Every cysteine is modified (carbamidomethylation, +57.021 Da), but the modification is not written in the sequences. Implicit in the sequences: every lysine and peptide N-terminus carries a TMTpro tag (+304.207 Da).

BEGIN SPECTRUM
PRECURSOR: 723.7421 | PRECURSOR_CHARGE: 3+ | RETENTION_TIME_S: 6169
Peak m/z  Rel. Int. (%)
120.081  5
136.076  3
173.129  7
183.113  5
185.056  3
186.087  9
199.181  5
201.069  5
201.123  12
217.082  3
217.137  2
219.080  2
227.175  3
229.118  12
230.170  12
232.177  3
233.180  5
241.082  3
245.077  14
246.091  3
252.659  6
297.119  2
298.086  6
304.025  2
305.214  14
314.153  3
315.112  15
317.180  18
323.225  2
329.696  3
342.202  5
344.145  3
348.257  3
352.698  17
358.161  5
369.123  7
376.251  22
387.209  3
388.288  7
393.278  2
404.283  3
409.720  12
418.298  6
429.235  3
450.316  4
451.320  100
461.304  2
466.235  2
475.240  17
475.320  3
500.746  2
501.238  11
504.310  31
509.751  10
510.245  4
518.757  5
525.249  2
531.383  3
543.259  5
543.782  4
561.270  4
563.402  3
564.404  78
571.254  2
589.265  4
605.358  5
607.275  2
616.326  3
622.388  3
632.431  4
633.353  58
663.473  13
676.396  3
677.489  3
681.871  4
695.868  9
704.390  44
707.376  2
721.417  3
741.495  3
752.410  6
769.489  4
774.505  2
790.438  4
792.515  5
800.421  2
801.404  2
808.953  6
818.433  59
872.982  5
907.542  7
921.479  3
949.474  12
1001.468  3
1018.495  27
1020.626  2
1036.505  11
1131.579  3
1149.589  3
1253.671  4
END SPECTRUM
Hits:
1. AQEANMSLLDEVLK	99%
Modifications: only the fixed ones
Chemical formula: C82[13C]14H163N19[15N]4O30S
Calculated monoisotopic mass: 2168.2008 Da
Precursor error: +1.7 ppm
Cleavages seen: 13 of 13
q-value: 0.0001
Organism: Rattus norvegicus
Precursor neutral mass: 2168.204 Da
Stretches of unproven order: none
Ions assigned: 451.320 y1 | 564.404 y2 | 663.473 y3 | 792.515 y4 | 907.542 y5 | 1020.626 y6 | 676.396 y9²⁺ | 376.251 b1 | 504.310 b2 | 633.353 b3 | 704.390 b4 | 818.433 b5 | 949.474 b6 | 1036.505 b7 | 1149.589 b8 | 774.505 y4-H2O | 616.326 b3-NH3 | 800.421 b5-H2O | 801.404 b5-NH3 | 1018.495 b7-H2O | 1131.579 b8-H2O | 348.257 a1 | 605.358 a3 | 790.438 a5 | 921.479 a6 | 173.129 int. SL-CO | 183.113 int. SL-H2O | 186.087 int. AN | 199.181 int. LL-CO | 201.069 int. MS-H2O | 201.123 int. SL | 217.082 int. DE-CO | 219.080 int. MS | 227.175 int. LL | 229.118 int. LD | 245.077 int. DE | 246.091 int. NM | 342.202 int. LLD | 344.145 int. DEV | 358.161 int. LDE | 429.235 int. SLLD | 305.214 whole tag

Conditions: The sample was taken from Rattus norvegicus. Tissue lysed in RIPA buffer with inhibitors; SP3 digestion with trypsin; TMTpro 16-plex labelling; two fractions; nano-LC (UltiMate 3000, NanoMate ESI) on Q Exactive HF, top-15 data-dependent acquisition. Sample details: strain: Wistar (RjHan:WI), male; material: liver; fraction: 2. Protease: trypsin. Run on Q Exactive HF, fragmented with HCD.